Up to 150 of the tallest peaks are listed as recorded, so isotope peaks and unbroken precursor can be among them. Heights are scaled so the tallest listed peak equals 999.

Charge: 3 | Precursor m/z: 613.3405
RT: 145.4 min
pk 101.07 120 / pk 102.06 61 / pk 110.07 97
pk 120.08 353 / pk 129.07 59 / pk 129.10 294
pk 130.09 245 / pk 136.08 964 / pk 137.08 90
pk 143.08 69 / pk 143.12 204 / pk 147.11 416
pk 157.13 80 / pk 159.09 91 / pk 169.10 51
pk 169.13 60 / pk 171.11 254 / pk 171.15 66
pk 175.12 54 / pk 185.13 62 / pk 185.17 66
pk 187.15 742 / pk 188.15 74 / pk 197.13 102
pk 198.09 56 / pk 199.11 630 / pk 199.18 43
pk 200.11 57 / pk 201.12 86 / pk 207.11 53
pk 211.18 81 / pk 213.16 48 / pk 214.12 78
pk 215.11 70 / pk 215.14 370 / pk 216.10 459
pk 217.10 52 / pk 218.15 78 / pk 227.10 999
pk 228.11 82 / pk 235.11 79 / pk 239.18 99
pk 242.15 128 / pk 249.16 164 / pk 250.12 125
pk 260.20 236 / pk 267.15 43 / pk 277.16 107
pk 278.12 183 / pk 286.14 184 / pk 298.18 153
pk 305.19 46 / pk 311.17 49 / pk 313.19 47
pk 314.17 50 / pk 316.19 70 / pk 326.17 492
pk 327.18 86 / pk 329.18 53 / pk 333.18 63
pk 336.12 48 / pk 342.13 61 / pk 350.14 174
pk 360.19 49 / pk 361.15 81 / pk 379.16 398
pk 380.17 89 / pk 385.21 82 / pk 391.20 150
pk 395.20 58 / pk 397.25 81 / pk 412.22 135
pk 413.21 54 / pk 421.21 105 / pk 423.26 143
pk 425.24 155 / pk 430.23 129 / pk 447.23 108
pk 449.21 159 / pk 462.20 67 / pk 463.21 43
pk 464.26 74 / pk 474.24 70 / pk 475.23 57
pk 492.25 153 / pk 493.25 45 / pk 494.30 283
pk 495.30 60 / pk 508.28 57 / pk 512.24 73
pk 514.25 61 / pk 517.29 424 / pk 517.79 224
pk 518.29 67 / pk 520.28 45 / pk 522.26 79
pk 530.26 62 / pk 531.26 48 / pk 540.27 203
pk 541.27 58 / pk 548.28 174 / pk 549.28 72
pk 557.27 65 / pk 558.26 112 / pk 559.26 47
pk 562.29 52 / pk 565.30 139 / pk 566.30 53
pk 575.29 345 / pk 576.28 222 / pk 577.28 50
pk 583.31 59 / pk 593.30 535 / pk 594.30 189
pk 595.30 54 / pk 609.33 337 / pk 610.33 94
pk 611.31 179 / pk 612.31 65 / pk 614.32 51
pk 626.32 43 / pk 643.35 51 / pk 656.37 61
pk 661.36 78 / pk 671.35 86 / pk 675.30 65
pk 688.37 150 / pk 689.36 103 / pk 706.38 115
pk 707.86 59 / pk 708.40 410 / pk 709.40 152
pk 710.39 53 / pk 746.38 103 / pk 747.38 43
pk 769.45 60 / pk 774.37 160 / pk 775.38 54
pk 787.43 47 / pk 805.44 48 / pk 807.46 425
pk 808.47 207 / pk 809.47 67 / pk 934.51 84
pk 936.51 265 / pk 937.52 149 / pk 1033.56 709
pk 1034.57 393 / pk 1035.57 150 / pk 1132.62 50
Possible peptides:
1) TLTNYIVPEVVDAYIK | confident, 99%
Modified residues: none; Molecular formula: C86H136N18O26; Calculated mass: 1836.9873 Da; Error: +6.7 ppm; Matched intensity: 73%; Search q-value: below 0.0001; Source protein: Mitochondrial import inner membrane translocase subunit TIM44 (TIM44, Q5A7M2); Taxon: Candida albicans; Precursor neutral mass: 1837.000 Da; Order not shown by the fragments: T1-L2
Peak assignments: 102.06 imm(E), 129.10 y1-H2O, 130.09 y1-NH3, 136.08 imm(Y), 137.08 imm(Y) iso1, 147.11 y1, 185.17 internal IV-CO, 187.15 a2, 188.15 a2 iso1, 197.13 b2-H2O, 198.09 internal TN-H2O, 199.11 internal PE-CO, 200.11 internal PE-CO iso1, 207.11 internal AY-CO, 213.16 internal IV, 215.14 b2, 216.10 internal TN, 217.10 internal TN iso1, 227.10 internal PE, 228.11 internal PE iso1, 235.11 internal AY, 249.16 internal YI-CO, 250.12 internal NY-CO, 260.20 y2, 277.16 internal YI, 278.12 internal NY, 286.14 internal VDA, 298.18 b3-H2O, 311.17 internal LTN-H2O, 314.17 internal VVD, 316.19 b3, 326.17 internal VPE, 327.18 internal VPE iso1, 329.18 internal LTN, 350.14 internal DAY, 361.15 internal TNY-H2O, 379.16 internal TNY, 380.17 internal TNY iso1, 385.21 internal VVDA, 391.20 internal NYI, 412.22 b4-H2O, 413.21 b4-NH3, 423.26 y3, 425.24 internal VPEV, 430.23 b4, 449.21 internal VDAY, 492.25 internal LTNY, 493.25 internal LTNY iso1, 494.30 y4, 508.28 y9-H2O++, 517.29 y9++, 517.79 y9++ iso1, 518.29 y9++ iso2, 540.27 internal PEVVD, 541.27 internal PEVVD iso1, 565.30 a5, 575.29 b5-H2O, 593.30 b5, 594.30 b5 iso1, 595.30 b5 iso2, 609.33 y5, 610.33 y5 iso1, 611.31 internal PEVVDA, 612.31 internal PEVVDA iso1, 688.37 b6-H2O, 706.38 b6, 708.40 y6, 709.40 y6 iso1, 787.43 b7-H2O, 807.46 y7, 808.47 y7 iso1, 809.47 y7 iso2, 936.51 y8, 937.52 y8 iso1, 1033.56 y9, 1034.57 y9 iso1, 1035.57 y9 iso2

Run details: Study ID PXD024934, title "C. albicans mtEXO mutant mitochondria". Species of origin: Candida albicans. Experimental condition: material: isolated mitochondria; extract: FASP trypsin digest. Digestion was done with trypsin. Instrument used: LTQ Orbitrap Elite. Fragmentation used: HCD.